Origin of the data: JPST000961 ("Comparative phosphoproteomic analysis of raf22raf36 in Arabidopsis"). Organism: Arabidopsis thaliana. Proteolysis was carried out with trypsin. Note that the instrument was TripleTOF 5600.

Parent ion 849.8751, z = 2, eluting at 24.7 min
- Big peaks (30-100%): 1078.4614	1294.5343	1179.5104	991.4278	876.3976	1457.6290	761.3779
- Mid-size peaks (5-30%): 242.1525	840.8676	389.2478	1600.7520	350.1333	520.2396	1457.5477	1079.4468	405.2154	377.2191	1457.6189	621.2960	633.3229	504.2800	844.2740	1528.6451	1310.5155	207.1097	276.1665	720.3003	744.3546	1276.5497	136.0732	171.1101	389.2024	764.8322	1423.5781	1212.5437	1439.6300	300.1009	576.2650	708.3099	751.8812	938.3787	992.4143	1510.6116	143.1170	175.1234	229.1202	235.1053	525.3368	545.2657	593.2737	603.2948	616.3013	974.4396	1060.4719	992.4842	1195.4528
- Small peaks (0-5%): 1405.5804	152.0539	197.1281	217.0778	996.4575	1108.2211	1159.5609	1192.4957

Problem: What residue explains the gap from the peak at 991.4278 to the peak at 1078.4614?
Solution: The two peaks differ by 87.0336; this matches serine (S), residue mass 87.0320.

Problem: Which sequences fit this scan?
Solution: GLAYDTSDDQQ(+0.98)DITR (confidence 0.98)

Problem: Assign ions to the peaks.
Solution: 276.1665 (y2), 389.2478 (y3), 504.2800 (y4), 633.3229 (y5), 761.3779 (y6), 876.3976 (y7), 991.4278 (y8), 1078.4614 (y9), 1179.5104 (y10), 1294.5343 (y11), 1457.6189 (y12), 1528.6451 (y13), 764.8322 (y13^2+), 171.1101 (b2), 242.1525 (b3), 405.2154 (b4), 520.2396 (b5), 621.2960 (b6), 708.3099 (b7), 938.3787 (b9), 1195.4528 (b11), 1310.5155 (b12), 1423.5781 (b13), 616.3013 (y5-17), 744.3546 (y6-17), 1060.4719 (y9-18), 1276.5497 (y11-18), 720.3003 (y12-18^2+), 1510.6116 (y13-18), 1405.5804 (b13-18), 143.1170 (a2), 377.2191 (a4), 840.8676 (p-18^2+), 229.1202 (internal-DI), 235.1053 (internal-AY), 350.1333 (internal-AYD), 136.0732 (imm Y)

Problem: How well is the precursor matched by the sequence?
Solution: The m/z should be 849.8763 in theory, so the error is -1.4 ppm.

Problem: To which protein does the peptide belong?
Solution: Ribulose bisphosphate carboxylase/oxygenase activase, chloroplastic (RCA, P10896), residues 73 to 87; it is shared, with other genes numbering 1.